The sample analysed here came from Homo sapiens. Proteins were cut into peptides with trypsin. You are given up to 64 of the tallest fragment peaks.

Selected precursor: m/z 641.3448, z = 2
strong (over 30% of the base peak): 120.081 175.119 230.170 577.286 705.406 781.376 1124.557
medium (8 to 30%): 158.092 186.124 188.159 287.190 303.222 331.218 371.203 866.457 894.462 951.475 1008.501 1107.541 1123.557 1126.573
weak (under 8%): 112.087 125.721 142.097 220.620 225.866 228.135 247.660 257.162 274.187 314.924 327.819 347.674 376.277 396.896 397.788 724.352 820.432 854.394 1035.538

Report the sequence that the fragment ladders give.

Charge 2+ and m/z 641.3448 put the neutral mass of the precursor at 1280.675 Da.

The y ladder begins at 19.018 (water plus a proton) and is read from the C-terminus:
y1 175.119: +156.101 = R
y2 274.187: +99.068 = V
y? 705.406: +431.219 = an unread stretch
y? 820.432: +115.026 = D
y? 951.475: +131.043 = M
Last y ion to whole peptide (MH+): 330.21 = T with the terminal +229.16

Starting from a proton (1.007), the b series reads from the N-terminus:
b1 331.218: +330.211 = T with the terminal +229.16
b3 577.286: +246.068 = a gap that could be D + M
b4 724.352: +147.066 = F
b5 781.376: +57.024 = G
b6 894.462: +113.086 = L/I
b7 1008.501: +114.039 = N
Spacing between the final b ion and MH+ minus water: 255.17 = a gap that could be R + V

The spectrum is assigned to [TMT6plex]-TMDFGLNVR, calculated mass 1280.675 Da. The ladders do not distinguish L from I.

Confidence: confident, 99%
Assigned peaks: 112.087 imm(R-17), 120.081 imm(F), 158.092 y(1)-17, 175.119 y(1), 228.135 LN internal, 230.170 intact tag, 257.162 y(2)-17, 274.187 y(2), 303.222 a(1), 331.218 b(1), 371.203 y(3)-17, 577.286 b(3), 705.406 y(6), 724.352 b(4), 781.376 b(5), 820.432 y(7), 894.462 b(6), 951.475 y(8), 1008.501 b(7)